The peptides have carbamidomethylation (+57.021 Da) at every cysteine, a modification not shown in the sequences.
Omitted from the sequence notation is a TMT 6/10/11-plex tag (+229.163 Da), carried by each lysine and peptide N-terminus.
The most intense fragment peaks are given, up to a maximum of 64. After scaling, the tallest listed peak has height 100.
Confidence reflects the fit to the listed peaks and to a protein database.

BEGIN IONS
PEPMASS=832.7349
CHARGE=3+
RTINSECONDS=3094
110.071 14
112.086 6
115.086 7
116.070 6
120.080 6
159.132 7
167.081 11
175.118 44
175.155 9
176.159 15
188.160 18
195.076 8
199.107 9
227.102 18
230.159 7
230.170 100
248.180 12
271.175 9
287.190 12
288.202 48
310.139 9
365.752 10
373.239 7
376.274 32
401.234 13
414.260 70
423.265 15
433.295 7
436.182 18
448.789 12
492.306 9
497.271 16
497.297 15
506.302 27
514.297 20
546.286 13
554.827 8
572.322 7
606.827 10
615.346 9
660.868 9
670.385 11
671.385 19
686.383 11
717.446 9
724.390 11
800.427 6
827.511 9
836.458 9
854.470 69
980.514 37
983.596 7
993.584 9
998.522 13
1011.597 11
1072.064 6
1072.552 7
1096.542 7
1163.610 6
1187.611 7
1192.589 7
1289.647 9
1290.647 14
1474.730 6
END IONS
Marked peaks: [(112.086, "imm R-17"), (175.118, "y1"), (199.107, "internal TP"), (227.102, "internal PE"), (230.170, "cleaved tag"), (271.175, "y2-17"), (287.190, "b1"), (288.202, "y2"), (310.139, "internal PPD"), (373.239, "a2"), (401.234, "b2"), (414.260, "b4-98^2+"), (497.271, "y4-17"), (506.302, "b6-98^2+"), (514.297, "y4"), (546.286, "b6-18^2+"), (554.827, "b7-98^2+"), (615.346, "y5"), (660.868, "b9-98^2+"), (686.383, "y6"), (827.511, "b4-98"), (836.458, "y8-18"), (854.470, "y8"), (980.514, "y10-98"), (1011.597, "b6-98"), (1192.589, "y12-98"), (1289.647, "y13-98"), (1290.647, "y13-98 iso1")]
What it could be:
* GNKS[Phospho]PSPPDGS[Phospho]PAATPEIR	60%
* GNKSPS[Phospho]PPDGS[Phospho]PAATPEIR	40%
Too few site-determining ions to place the modification firmly.
Source protein: Myc box-dependent-interacting protein 1 (BIN1, O00499); Residues: 293-311; Measured neutral mass: 2495.183 Da

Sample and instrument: The origin of the sample is Homo sapiens. Experimental condition: strain: KKU-100; material: biliary tract cancer cells; extract: IMAC phosphopeptide enrichment. Proteolysis was carried out with trypsin. Instrument used: Q Exactive.